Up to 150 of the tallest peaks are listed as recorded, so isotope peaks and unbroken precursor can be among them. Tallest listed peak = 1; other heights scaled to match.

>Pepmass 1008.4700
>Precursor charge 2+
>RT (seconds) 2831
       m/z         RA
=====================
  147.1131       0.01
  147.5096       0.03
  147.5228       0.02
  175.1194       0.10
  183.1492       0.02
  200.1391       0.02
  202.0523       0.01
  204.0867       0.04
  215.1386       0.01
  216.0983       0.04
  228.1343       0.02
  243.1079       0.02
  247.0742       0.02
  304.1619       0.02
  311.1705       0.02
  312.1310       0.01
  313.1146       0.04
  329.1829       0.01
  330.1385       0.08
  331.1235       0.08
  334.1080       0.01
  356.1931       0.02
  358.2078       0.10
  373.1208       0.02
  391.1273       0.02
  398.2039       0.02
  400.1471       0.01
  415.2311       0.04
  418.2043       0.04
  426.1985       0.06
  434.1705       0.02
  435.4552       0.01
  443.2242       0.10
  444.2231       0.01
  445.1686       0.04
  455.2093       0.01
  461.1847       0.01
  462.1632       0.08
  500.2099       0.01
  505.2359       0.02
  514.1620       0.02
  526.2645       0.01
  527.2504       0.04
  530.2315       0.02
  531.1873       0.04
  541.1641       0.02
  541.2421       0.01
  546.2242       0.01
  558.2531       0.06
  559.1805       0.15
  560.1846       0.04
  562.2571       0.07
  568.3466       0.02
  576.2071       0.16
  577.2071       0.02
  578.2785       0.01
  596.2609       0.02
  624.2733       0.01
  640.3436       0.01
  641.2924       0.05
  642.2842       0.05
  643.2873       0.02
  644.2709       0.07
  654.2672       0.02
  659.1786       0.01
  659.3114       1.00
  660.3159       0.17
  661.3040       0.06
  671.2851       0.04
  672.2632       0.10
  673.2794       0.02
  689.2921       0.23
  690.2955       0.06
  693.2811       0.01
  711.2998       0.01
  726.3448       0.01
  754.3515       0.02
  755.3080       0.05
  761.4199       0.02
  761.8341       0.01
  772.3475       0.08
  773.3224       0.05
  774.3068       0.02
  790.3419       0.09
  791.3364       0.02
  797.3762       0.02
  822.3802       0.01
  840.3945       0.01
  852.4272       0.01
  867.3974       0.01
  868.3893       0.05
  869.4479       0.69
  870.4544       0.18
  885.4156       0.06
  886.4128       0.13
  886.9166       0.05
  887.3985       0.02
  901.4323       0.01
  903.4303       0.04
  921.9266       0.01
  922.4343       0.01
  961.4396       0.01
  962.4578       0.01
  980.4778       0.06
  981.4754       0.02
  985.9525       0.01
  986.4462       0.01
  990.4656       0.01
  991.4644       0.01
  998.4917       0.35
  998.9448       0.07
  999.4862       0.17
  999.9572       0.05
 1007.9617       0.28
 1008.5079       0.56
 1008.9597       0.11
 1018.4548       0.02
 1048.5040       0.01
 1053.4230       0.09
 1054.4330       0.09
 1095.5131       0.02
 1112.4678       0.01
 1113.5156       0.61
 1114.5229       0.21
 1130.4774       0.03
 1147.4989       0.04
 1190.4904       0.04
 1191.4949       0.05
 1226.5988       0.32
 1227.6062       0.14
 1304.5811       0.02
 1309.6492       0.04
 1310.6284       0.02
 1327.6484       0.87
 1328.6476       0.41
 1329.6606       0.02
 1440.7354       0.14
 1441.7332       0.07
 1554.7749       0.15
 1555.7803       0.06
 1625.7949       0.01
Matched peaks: y1 175.1194, y2 304.1619, y3 418.2043, y4 505.2359, y5 562.2571, y6 659.3114, y8 869.4479, y9 998.4917, y10 1113.5156, y11 1226.5988, y12 1327.6484, y13 1440.7354, y14 1554.7749, b2 247.0742, b3 334.1080, b4 391.1273, b5 462.1632, b6 576.2071, b7 689.2921, b8 790.3419, b9 903.4303, b10 1018.4548, b11 1147.4989, y6-H2O 641.2924, y6-NH3 642.2842, y8-NH3 852.4272, y9-H2O 980.4778, y10-H2O 1095.5131, y12-H2O 1309.6492, y12-NH3 1310.6284, b4-H2O 373.1208, b6-NH3 559.1805, b7-H2O 671.2851, b7-NH3 672.2632, b9-H2O 885.4156, b11-NH3 1130.4774, a5 434.1705, internal NI-CO 200.1391, internal IT 215.1386, internal SGA 216.0983, internal NI 228.1343, internal GAN 243.1079, internal NIT-H2O 311.1705, internal SNE-H2O 313.1146, internal NIT 329.1829, internal SGAN 330.1385, internal SNE 331.1235, internal GANI 356.1931, b6-NH3 iso1 560.1846, b6 iso1 577.2071, y6-NH3 iso1 643.2873, y6 iso1 660.3159, b7 iso1 690.2955, y8 iso1 870.4544, y9-H2O iso1 981.4754, y9 iso1 999.4862, y10 iso1 1114.5229, y11 iso1 1227.6062, y12 iso1 1328.6476, y12 iso2 1329.6606, y13 iso1 1441.7332, y14 iso1 1555.7803
Peptide candidates:
1. MDSGANITIDEPLPGSNER (99%)
Formula: C82H134N24O33S
Theoretical neutral mass: 2014.9266 Da
Bond coverage: 16 of 18
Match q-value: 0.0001
Source protein: K Homology domain-containing protein (PSYICH_LOCUS11688, A0A9P0GCQ7)
Residues: 415-433
Order not fixed by the main ion series: M1-D2, P12-L13

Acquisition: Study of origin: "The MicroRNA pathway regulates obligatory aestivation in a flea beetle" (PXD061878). The analysed material came from Psylliodes chrysocephalus. Sample conditions: material: whole body, adult females (pool of 4). Cleaved with trypsin. Mass spectrometer: Q Exactive. Fragmentation method: HCD.